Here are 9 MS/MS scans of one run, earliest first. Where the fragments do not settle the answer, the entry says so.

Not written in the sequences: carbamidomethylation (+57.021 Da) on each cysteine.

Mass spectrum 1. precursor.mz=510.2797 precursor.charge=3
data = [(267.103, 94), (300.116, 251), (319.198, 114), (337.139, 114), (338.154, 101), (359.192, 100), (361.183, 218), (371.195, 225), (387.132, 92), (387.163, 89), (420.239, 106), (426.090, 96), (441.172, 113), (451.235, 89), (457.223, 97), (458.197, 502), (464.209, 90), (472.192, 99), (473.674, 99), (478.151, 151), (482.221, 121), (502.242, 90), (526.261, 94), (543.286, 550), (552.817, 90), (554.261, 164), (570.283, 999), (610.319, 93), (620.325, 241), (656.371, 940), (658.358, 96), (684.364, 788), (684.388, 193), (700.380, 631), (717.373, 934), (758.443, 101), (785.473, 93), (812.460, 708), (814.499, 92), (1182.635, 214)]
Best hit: ADRDLLKPSDVTAK (0.90)
Mods: none
Monoisotopic mass: 1527.8257 Da
Error: -5.5 ppm
Bond coverage: 5 of 13
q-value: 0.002
Precursor neutral mass: 1527.817 Da
Annotated peaks: 300.116 [int(PSD)]; 319.198 [y3]; 359.192 [y7^2+]; 387.163 [int(DRD)]; 441.172 [b4-17]; 458.197 [b4]; 554.261 [b5-17]; 620.325 [y6]; 656.371 [a6]; 684.364 [b6]; 717.373 [y7]; 812.460 [b7]

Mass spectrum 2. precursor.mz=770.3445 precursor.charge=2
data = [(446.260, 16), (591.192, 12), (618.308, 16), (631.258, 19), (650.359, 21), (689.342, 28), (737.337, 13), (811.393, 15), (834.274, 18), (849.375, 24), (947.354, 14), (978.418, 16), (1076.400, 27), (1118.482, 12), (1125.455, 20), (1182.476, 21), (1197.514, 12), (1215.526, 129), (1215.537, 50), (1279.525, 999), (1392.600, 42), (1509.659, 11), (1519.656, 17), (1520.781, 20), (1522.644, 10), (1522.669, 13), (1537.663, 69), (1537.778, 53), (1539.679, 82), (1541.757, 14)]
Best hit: FLPGM[Oxidation]ECAGDLEGK (0.99)
Mods: oxidation on M5
Monoisotopic mass: 1538.6745 Da
Error: -0.0 ppm
Bond coverage: 9 of 13
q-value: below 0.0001
Precursor neutral mass: 1538.674 Da
Annotated peaks: 446.260 [y4]; 591.192 [int(PGM[Oxidation]EC)]; 618.308 [y6]; 631.258 [y12-18^2+]; 689.342 [y7]; 849.375 [y8]; 978.418 [y9]; 1118.482 [y11-64]; 1125.455 [y10]; 1182.476 [y11]; 1215.526 [y12-64]; 1279.525 [y12]; 1392.600 [y13]; 1539.679 [precursor]

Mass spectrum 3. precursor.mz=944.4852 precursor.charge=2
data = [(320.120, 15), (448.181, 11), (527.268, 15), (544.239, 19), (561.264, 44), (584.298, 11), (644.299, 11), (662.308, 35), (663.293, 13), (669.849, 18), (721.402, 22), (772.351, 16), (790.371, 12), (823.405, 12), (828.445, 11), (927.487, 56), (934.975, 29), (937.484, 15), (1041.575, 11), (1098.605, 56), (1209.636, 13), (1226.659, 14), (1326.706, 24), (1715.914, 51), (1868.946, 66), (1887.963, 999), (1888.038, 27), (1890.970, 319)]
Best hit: GDFQLTQGLTGGGHFKPK (0.90)
Mods: none
Monoisotopic mass: 1886.9639 Da
Error: -4.3 ppm
Bond coverage: 7 of 17
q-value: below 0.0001
Precursor neutral mass: 1886.956 Da
Annotated peaks: 320.120 [b3]; 448.181 [b4]; 544.239 [b5-17]; 561.264 [b5]; 644.299 [b6-18]; 662.308 [b6]; 772.351 [b7-18]; 790.371 [b7]; 1041.575 [y10]; 1098.605 [y11]; 1209.636 [y12-17]; 1226.659 [y12]; 1715.914 [y16]; 1887.963 [precursor]

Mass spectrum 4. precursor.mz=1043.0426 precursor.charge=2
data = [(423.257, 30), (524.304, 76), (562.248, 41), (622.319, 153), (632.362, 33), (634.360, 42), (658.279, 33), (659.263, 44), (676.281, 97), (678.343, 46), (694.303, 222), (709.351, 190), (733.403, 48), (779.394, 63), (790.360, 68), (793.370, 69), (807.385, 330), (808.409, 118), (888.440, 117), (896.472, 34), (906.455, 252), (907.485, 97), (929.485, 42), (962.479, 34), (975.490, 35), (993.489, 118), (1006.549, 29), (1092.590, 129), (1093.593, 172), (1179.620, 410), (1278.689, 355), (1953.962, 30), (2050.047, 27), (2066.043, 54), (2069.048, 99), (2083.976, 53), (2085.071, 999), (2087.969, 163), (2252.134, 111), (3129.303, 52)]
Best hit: IDYTSNIVSPVYTTDVVAK (0.90)
Mods: none
Monoisotopic mass: 2084.0678 Da
Error: +1.4 ppm
Bond coverage: 7 of 18
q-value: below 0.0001
Source protein: Apolipoprotein B-100-like (LOC109112641, A0A9Q9XJ94)
Position in protein: 3305-3323
Precursor neutral mass: 2084.071 Da
Annotated peaks: 562.248 [b5-18]; 632.362 [y6]; 694.303 [b6]; 733.403 [y7]; 779.394 [a7]; 790.360 [b7-17]; 807.385 [b7]; 888.440 [b8-18]; 896.472 [y8]; 906.455 [b8]; 993.489 [b9]; 1092.590 [y10]; 1093.593 [y10 isotope]; 1179.620 [y11]; 1278.689 [y12]; 1953.962 [y18-18]; 2085.071 [precursor]

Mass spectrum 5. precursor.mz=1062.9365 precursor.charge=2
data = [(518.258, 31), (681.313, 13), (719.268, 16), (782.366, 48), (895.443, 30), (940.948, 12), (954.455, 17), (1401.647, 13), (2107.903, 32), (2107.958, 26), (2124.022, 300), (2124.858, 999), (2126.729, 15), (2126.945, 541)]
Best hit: [Gln->pyro-Glu]-QYDYGDHEEFVCFTGFK (0.60)
Precursor neutral mass: 2123.858 Da
Annotated peaks: 2124.858 [precursor]

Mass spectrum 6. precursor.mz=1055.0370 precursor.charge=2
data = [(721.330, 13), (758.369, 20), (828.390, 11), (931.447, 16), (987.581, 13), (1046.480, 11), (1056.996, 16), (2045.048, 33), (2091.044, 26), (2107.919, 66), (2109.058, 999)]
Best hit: GKDADASLTAFVVIAM[Oxidation]QEAR (0.60)
Precursor neutral mass: 2108.059 Da
Annotated peaks: 721.330 [y6]; 758.369 [b8]; 2109.058 [precursor]

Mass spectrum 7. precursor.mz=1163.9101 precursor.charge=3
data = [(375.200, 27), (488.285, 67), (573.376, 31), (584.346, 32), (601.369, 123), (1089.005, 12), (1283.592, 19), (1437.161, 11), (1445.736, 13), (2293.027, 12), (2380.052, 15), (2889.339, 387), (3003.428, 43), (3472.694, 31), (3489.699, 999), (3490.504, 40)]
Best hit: IFNLLPVQSVSDYPYSVEDEQECLHVRPR (0.60)
Precursor neutral mass: 3488.708 Da
Annotated peaks: 375.200 [b3]; 488.285 [b4]; 573.376 [a5]; 584.346 [b5-17]; 601.369 [b5]; 1089.005 [y17^2+]; 2889.339 [y24]; 3489.699 [precursor]

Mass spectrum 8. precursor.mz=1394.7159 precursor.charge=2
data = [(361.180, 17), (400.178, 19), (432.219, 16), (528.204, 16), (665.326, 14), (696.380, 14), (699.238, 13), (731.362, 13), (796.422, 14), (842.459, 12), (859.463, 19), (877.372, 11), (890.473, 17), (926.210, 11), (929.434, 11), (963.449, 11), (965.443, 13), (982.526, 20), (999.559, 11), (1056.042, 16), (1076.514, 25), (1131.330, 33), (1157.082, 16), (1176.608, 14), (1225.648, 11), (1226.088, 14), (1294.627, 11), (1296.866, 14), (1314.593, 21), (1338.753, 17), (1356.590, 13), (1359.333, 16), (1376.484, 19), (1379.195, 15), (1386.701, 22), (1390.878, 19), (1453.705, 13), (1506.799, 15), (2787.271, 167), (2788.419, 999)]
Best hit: FLLTSFSVSSGVLTSSVLTDGLSEADR (0.90)
Mods: none
Monoisotopic mass: 2787.4178 Da
Error: -0.2 ppm
Bond coverage: 7 of 26
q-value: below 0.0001
Source protein: alpha-glucosidase (LOC109102866, A0A9Q9Z4T0)
Position in protein: 1722-1748
Precursor neutral mass: 2787.417 Da
Annotated peaks: 361.180 [y3]; 796.422 [b7]; 963.449 [y9]; 982.526 [b9]; 1076.514 [y10]; 1225.648 [b12]; 1338.753 [b13]; 2788.419 [precursor]

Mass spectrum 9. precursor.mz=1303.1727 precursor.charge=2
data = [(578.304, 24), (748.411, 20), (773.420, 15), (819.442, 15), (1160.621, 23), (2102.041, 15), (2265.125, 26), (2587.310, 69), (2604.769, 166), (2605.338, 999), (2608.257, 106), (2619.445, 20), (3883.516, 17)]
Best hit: QIVYPTAWMNQLPLMAAVQFQR (0.90)
Mods: none
Monoisotopic mass: 2604.3345 Da
Error: -1.4 ppm
Bond coverage: 7 of 21
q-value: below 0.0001
Source protein: Biotinidase (btd, A0A8C2D2F9)
Position in protein: 247-268
Precursor neutral mass: 2604.331 Da
Annotated peaks: 578.304 [y4]; 748.411 [y6]; 773.420 [b7]; 819.442 [y7]; 1160.621 [y10]; 2102.041 [y18]; 2265.125 [y19]; 2605.338 [precursor]

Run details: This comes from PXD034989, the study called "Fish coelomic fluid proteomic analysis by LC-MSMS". Proteolysis: trypsin. Acquisition was done on timsTOF Pro.